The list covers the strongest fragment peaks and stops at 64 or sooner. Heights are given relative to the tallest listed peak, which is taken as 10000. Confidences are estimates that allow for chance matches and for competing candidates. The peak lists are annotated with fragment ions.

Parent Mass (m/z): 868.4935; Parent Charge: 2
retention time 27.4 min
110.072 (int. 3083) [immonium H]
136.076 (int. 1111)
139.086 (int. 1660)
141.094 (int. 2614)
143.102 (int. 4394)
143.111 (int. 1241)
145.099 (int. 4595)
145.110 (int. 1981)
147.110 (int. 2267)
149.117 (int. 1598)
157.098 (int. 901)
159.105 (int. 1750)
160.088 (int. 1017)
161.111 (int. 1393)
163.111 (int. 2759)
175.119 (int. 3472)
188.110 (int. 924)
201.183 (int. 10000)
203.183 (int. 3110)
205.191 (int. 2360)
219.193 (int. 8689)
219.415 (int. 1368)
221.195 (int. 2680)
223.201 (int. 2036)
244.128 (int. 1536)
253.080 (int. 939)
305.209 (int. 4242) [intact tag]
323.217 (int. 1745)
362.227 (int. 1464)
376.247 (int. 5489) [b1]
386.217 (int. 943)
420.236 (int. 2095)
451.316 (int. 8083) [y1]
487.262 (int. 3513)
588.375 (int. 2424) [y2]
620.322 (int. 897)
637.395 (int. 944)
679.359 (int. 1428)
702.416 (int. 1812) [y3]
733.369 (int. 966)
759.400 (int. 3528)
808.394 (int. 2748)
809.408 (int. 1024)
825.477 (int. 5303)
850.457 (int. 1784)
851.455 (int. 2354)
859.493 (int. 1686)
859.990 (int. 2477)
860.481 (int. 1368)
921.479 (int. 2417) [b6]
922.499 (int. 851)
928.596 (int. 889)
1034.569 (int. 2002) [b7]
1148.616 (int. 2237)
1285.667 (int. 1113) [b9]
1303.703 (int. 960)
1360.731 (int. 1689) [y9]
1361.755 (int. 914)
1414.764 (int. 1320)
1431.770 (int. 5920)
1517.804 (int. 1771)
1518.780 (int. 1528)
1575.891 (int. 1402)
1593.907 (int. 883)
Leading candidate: [iTRAQ8plex]-ASELESLNHK[iTRAQ8plex] (confidence 98%)
PTMs: an iTRAQ 8-plex tag on the N-terminus and an iTRAQ 8-plex tag on K10 | Elemental formula: C61[13C]14H126N20[15N]2O24 | Calculated monoisotopic mass: 1734.9726 Da | Error: -0.1 ppm | Explained intensity: 21% | Bond coverage: 5 of 9 | Protein: Uncharacterized protein (C7M84_008886, A0A423T8F3) | Organism: Penaeus vannamei | Order taken from the database: S2-S6

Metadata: Organism(s): Penaeus vannamei. The protease here was trypsin. Mass spectrometer: Q Exactive HF.